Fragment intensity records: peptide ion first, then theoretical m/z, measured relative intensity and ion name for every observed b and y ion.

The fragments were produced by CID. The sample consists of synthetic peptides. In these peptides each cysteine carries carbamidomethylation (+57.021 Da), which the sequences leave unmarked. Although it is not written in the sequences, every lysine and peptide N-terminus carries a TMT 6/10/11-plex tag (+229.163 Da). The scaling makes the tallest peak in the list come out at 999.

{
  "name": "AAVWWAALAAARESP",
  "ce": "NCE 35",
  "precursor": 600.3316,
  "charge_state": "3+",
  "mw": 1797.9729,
  "mz": [407.725, 443.243, 471.313, 488.246, 559.283, 571.801, 630.321, 657.392, 701.358, 734.425, 798.946, 814.442, 842.462, 843.471, 985.546],
  "rel": [10, 10, 20, 30, 50, 70, 60, 10, 40, 130, 250, 10, 999, 270, 10],
  "assignment": ["y8^2", "y9^2", "b3", "y4", "y5", "y11^2", "y6", "b4", "y7", "b12^2", "b13^2", "y8", "b14^2", "b5", "b7"]
}

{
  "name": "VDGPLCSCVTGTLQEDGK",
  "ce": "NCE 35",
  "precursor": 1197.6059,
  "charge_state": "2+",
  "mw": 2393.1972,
  "mz": [376.276, 433.297, 444.266, 501.287, 548.324, 598.340, 677.367, 711.424, 805.425, 871.455, 918.509, 947.466, 958.487, 975.977, 1019.557, 1033.490, 1076.578, 1118.517, 1177.626, 1217.586, 1276.695, 1318.633, 1375.655, 1436.725, 1476.702, 1523.757, 1589.786, 1683.788, 1717.845, 1796.872, 1846.888, 1893.925, 1950.946, 1961.915],
  "rel": [50, 889, 999, 100, 180, 60, 150, 200, 190, 180, 250, 20, 130, 40, 170, 40, 519, 270, 380, 220, 160, 230, 90, 170, 150, 300, 110, 190, 100, 50, 110, 90, 909, 689],
  "assignment": ["y1", "y2", "b2", "b3", "y3", "b4", "y4", "b5", "y5", "b6", "y6", "y15^2", "b7", "y16^2", "y7", "y17^2", "y8", "b8", "y9", "b9", "y10", "b10", "b11", "y11", "b12", "y12", "b13", "y13", "b14", "y14", "b15", "y15", "y16", "b16"]
}

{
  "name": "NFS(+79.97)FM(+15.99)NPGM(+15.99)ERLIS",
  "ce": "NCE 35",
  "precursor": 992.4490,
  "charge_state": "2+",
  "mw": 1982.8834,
  "mz": [344.213, 488.319, 491.282, 617.362, 658.280, 747.312, 764.397, 805.348, 820.846, 821.419, 826.844, 883.386, 918.471, 939.928, 952.384, 1032.514, 1066.427, 1163.479, 1179.550, 1220.501, 1326.618, 1367.536, 1493.616, 1496.579, 1640.685],
  "rel": [70, 80, 100, 50, 20, 10, 30, 30, 40, 30, 120, 140, 679, 999, 629, 180, 360, 10, 70, 20, 220, 30, 30, 30, 20],
  "assignment": ["b1", "y4", "b2", "y5", "b3", "y12^2", "y6", "b4", "y13^2", "y7", "b11^2", "b12^2", "y8", "b13^2", "b5", "y9", "b6", "b7", "y10", "b8", "y11", "b9", "y12", "b10", "y13"]
}

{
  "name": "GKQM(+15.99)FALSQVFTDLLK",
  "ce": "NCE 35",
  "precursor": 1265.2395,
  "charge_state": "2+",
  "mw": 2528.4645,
  "mz": [602.444, 964.521, 965.587, 1279.746, 1928.035],
  "rel": [999, 500, 500, 250, 749],
  "assignment": ["y3", "b13^2", "y6", "y9", "b13"]
}

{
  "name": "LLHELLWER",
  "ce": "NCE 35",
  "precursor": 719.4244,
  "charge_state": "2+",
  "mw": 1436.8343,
  "mz": [304.162, 343.254, 361.724, 418.266, 456.338, 474.808, 490.241, 491.759, 548.301, 567.847, 593.397, 603.325, 632.369, 716.409, 722.440, 835.524, 845.452, 948.608, 982.510, 1095.595, 1134.687, 1263.730],
  "rel": [40, 669, 270, 430, 819, 220, 210, 50, 70, 80, 440, 160, 350, 20, 140, 420, 350, 589, 999, 829, 150, 470],
  "assignment": ["y2", "b1", "b4^2", "b5^2", "b2", "b6^2", "y3", "y7^2", "y8^2", "b7^2", "b3", "y4", "b8^2", "y5", "b4", "b5", "y6", "b6", "y7", "y8", "b7", "b8"]
}